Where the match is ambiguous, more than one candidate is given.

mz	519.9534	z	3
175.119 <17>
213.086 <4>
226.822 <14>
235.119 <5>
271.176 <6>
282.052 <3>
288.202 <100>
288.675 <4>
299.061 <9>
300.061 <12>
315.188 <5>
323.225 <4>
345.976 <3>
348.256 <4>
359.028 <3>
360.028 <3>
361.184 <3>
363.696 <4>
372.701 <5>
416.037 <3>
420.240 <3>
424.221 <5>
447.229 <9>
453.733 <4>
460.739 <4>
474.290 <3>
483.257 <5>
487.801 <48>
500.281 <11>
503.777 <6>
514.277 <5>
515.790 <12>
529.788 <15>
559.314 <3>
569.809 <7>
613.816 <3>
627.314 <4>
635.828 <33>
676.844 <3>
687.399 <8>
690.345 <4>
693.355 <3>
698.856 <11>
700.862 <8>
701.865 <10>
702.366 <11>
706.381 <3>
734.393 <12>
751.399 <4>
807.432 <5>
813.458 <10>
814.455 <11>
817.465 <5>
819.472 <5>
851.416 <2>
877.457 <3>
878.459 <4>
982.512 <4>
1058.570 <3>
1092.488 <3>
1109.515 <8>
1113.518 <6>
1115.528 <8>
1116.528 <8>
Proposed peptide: [TMTpro]-DRFTPHPDLR, probability 99%
Modifications: a TMTpro tag on the N-terminus; Matched intensity: 45%; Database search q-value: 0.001; Measured neutral mass: 1556.838 Da
Identified fragments: [(175.12, "y1"), (213.09, "internal PD"), (235.12, "internal PH"), (271.18, "y2-NH3"), (288.20, "y2"), (288.68, "b2++"), (420.24, "b1"), (483.26, "y4-NH3"), (500.28, "y4"), (514.28, "parent-NH3+++"), (529.79, "b6++"), (559.31, "b2-NH3"), (569.81, "y9++"), (627.31, "b8-NH3++"), (635.83, "b8++"), (706.38, "b3-NH3"), (734.39, "y6"), (807.43, "b4-NH3"), (982.51, "y8"), (1058.57, "b6")]

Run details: Protein cleavage by trypsin. Acquisition instrument: Orbitrap Fusion Lumos.